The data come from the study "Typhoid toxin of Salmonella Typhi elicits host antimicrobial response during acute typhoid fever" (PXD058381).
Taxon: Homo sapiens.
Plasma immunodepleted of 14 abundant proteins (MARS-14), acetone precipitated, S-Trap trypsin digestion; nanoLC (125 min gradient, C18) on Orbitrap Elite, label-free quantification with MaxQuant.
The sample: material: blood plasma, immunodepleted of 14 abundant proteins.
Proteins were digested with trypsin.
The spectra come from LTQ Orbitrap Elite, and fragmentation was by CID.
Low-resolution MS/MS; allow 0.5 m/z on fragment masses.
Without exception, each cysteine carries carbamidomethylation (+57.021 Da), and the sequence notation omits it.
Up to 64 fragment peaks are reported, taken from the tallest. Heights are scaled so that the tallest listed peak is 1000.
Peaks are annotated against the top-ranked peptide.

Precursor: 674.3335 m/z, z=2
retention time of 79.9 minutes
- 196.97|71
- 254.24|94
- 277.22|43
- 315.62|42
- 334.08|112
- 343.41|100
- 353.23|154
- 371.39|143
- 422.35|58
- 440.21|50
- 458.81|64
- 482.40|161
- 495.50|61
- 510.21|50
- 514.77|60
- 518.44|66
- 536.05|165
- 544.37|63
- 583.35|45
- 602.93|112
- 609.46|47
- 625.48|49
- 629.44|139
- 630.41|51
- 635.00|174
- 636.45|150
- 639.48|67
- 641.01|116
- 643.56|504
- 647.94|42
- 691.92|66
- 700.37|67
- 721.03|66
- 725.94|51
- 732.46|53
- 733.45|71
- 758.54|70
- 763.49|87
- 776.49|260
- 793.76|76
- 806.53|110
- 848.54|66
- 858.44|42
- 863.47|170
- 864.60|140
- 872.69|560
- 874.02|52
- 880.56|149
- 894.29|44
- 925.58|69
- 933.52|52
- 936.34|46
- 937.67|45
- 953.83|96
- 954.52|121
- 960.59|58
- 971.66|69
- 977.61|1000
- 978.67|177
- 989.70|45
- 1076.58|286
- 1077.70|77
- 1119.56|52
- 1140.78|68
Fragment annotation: 482.40 [y4], 629.44 [y5 +F], 776.49 [y6 +F], 863.47 [y7 +S], 977.61 [y8 +N], 1076.58 [y9 +V], 602.93 [y10++ +K], 371.39 [b3 +[Formyl]-DKV], 277.22 [y2-NH3], 758.54 [y6-H2O], 960.59 [y8-NH3], 254.24 [b2-H2O], 353.23 [b3-H2O], 848.54 [b7-H2O], 343.41 [a3], 544.37 [a5], 925.58 [a8], 630.41 [y5 M+1], 978.67 [y8 M+1], 1077.70 [y9 M+1]
Candidate sequences: {"[Formyl]-DKVNSFFSTFK": "probable, 85%"}
Formula: C63H90N14O19
Monoisotopic mass: 1346.6507 Da
Mass error: +1.3 ppm
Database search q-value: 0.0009
Observed mass: 1346.652 Da